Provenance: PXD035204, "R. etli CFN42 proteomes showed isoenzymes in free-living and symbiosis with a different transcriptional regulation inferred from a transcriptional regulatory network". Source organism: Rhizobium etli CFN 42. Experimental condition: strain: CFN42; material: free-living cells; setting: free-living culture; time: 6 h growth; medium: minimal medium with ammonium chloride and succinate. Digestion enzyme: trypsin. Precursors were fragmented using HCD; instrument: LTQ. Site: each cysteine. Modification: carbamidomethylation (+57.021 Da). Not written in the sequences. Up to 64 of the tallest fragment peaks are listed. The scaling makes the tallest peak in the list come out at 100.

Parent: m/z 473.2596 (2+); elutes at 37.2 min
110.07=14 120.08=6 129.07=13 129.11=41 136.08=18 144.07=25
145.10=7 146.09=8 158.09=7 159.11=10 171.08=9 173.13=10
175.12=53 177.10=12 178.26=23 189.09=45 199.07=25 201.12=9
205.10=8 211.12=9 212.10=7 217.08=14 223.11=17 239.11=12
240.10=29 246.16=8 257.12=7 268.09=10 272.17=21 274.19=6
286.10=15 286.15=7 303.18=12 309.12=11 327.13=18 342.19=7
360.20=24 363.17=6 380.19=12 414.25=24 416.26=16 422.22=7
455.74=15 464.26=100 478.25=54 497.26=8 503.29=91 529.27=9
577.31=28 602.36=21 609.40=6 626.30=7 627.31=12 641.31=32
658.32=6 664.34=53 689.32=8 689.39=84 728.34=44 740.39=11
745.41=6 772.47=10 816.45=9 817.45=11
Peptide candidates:
- QQSVSLQR [99%]
Modified residues: none
Theoretical neutral mass: 944.5039 Da
Error: +0.7 ppm
Share of listed intensity explained: 37%
Organism: Rhizobium etli
Residues the ladder does not order: none
Peak labels: 158.09 (y1-NH3), 175.12 (y1), 239.11 (b2-H2O), 240.10 (b2-NH3), 257.12 (b2), 286.15 (y2-NH3), 303.18 (y2), 327.13 (b3-NH3), 416.26 (y3), 464.26 (precursor-H2O²⁺), 503.29 (y4), 602.36 (y5), 689.39 (y6), 817.45 (y7)